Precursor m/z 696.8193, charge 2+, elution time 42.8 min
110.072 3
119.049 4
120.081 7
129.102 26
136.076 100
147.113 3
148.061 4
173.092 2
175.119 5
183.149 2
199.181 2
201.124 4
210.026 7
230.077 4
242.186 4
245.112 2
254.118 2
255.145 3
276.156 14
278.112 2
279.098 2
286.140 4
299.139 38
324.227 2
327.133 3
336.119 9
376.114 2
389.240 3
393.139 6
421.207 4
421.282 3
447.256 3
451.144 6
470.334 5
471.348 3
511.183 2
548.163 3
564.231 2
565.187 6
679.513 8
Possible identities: no reliable match
Neutral mass: 1391.624 Da

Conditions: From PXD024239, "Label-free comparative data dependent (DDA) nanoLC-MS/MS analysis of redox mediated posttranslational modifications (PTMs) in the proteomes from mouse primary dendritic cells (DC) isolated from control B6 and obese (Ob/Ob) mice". The origin of the sample is Mus musculus. Digestion: trypsin. Instrument = Q Exactive HF.